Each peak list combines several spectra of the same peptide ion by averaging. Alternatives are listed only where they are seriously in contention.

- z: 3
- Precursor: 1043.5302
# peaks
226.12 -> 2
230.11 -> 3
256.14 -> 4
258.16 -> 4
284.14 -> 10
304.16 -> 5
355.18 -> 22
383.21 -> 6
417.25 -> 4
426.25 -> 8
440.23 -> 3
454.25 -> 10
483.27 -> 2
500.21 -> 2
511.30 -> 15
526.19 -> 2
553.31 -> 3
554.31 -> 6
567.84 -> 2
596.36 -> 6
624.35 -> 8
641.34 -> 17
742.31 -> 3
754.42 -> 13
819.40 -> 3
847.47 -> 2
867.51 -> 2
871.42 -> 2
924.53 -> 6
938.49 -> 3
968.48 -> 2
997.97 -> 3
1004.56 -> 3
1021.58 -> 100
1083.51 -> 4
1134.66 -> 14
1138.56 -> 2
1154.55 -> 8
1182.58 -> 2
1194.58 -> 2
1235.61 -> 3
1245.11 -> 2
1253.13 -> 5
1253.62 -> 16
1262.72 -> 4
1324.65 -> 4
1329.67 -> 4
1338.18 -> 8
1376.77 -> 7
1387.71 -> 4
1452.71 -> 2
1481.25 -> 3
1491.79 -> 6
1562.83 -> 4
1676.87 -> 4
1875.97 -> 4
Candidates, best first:
1. APWVGITQDDAVAQNADNQLPGIISHIER | 0.99
Modified residues: none; Elemental formula: C136H214N40O45; Bonds covered: 23 of 28; Stretches of unproven order: A1-W3, G5-I6, T7-Q8, E28-R29
Peak annotations: 304.16 is y2; 417.25 is y3; 554.31 is y4; 641.34 is y5; 754.42 is y6; 867.51 is y7; 924.53 is y8; 1021.58 is y9; 511.30 is y9++; 1134.66 is y10; 567.84 is y10++; 1262.72 is y11; 1376.77 is y12; 1491.79 is y13; 1562.83 is y14; 1676.87 is y15; 1875.97 is y17; 938.49 is y17++; 1138.56 is y21++; 1253.13 is y23++; 1338.18 is y25++; 1387.71 is y26++; 355.18 is b3; 454.25 is b4; 624.35 is b6; 968.48 is b9; 1083.51 is b10; 1154.55 is b11; 1253.62 is b12; 1324.65 is b13; 1452.71 is b14; 1004.56 is y9-NH3; 1329.67 is y25-NH3++; 1235.61 is b12-H2O; 426.25 is a4; 596.36 is a6; 230.11 is TQ internal; 256.14 is PW-CO internal; 284.14 is PW internal; 383.21 is PWV internal; 440.23 is PWVG internal; 553.31 is PWVGI internal

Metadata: The analysed material came from Escherichia coli. Fragmentation | HCD.